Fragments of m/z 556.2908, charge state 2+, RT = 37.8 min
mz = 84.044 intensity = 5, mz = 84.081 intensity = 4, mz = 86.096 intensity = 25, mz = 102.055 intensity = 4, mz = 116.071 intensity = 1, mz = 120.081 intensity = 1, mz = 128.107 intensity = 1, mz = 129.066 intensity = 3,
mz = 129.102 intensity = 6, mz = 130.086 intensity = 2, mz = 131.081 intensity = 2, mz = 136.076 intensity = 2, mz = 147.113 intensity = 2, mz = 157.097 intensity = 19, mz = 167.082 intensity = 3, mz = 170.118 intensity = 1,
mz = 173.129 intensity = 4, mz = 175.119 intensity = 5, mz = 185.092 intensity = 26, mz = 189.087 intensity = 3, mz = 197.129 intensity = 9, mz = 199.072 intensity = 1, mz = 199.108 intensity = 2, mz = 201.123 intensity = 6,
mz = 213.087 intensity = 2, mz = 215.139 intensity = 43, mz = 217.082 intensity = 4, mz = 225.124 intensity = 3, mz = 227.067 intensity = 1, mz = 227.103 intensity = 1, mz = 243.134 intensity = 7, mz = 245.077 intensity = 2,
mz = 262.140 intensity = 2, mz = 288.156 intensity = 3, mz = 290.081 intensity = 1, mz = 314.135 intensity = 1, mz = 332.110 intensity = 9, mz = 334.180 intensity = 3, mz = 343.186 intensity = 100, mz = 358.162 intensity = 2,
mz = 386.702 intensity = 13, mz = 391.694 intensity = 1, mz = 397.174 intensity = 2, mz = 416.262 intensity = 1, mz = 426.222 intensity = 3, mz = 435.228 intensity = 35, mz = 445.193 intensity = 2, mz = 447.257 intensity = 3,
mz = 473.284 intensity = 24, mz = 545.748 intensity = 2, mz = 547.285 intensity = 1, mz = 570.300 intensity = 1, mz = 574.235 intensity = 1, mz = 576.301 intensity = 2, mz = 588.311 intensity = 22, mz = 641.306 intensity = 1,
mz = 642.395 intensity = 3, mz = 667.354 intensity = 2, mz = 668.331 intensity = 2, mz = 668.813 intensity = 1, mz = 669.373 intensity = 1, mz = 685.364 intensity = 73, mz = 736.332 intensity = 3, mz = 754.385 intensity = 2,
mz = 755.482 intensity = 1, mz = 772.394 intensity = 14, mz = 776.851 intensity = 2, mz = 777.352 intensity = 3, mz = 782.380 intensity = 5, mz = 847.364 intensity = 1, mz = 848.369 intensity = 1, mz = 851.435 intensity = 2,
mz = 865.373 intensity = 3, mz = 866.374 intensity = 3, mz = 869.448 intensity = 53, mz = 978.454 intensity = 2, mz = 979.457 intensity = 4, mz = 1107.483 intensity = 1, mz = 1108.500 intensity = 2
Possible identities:
- EIPSPN[Deamidated]GGAIR: 99%
Molecular formula: C47H78N14O17
Precursor mass error: +0.1 ppm
Explained intensity: 79%
Cleavages seen: 7 of 10
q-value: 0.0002
From protein: Protease Do-like 5 (KIW84_015113, A0A9D5BPN0)
Residues: 230-240
Protein's organism: Pisum sativum
Neutral mass: 1110.567 Da
Order not fixed by the main ion series: E1-I2, G8-I10
Explained peaks:
343.186  y7(2+)
685.364  y7
869.448  y9
215.139  a2
435.228  y9(2+)
185.092  internal-PS
86.096  immonium L/I
473.284  y5
588.311  y6
157.097  internal-PS-CO
772.394  y8
386.702  y8(2+)
243.134  b2
84.044  immonium E-H2O
175.119  y1
102.055  a1
225.124  b2-H2O
129.066  internal-GA
426.222  y9-H2O(2+)
167.082  internal-PS-H2O
754.385  y8-H2O
213.087  internal-PN[Deamidated]
397.174  internal-PSPN[Deamidated]
668.331  y7-NH3
851.435  y9-H2O
416.262  y4
547.285  p-H2O(2+)

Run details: Taxon: Lathyrus oleraceus. Sample details: material: chloroplast membrane fraction; extract: sucrose gradient membrane fraction, in-gel tryptic digest. Digestion: trypsin. MS instrument: Orbitrap Eclipse.